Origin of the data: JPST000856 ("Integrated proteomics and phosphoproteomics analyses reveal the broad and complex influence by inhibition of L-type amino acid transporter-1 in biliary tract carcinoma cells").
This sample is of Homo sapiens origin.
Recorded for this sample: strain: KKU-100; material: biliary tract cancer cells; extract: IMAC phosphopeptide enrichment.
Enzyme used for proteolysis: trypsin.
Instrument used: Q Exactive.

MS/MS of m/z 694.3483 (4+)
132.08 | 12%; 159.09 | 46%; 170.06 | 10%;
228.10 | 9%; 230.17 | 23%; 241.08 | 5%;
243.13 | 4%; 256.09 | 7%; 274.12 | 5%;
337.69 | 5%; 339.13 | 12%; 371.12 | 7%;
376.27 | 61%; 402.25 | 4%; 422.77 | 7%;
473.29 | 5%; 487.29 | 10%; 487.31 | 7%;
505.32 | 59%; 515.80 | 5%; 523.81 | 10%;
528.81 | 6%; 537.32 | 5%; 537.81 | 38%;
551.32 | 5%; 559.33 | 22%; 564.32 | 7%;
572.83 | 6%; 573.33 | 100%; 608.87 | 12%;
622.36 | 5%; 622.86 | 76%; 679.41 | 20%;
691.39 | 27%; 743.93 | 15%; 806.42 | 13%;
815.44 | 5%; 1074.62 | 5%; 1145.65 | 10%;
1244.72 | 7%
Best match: (+229.16)-K(+229.16)QEETAVLEEDS(+79.97)ADWEK(+229.16) 99%
Modifications: a TMT 6/10/11-plex tag on the N-terminus, a TMT 6/10/11-plex tag on K1, phosphorylation on S12 and a TMT 6/10/11-plex tag on K17; Elemental formula: C109[13C]12H192N24[15N]3O44P; Calculated monoisotopic mass: 2773.3668 Da; Cleavages seen: 11 of 16; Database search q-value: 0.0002; Observed mass: 2773.364 Da; Order taken from the database: K1-E3, E10-A13
Fragment assignments:
159.09 → W immonium
230.17 → intact tag
243.13 → int LE
337.69 → y3-NH3++
376.27 → y1
422.77 → b3++
487.29 → b4++
487.31 → y2-H2O
505.32 → y2
528.81 → b5-H2O++
537.81 → b5++
564.32 → b6-H2O++
573.33 → b6++
622.86 → b7++
679.41 → b8++
691.39 → y3
743.93 → b9++
806.42 → y4
1074.62 → b5
1145.65 → b6
1244.72 → b7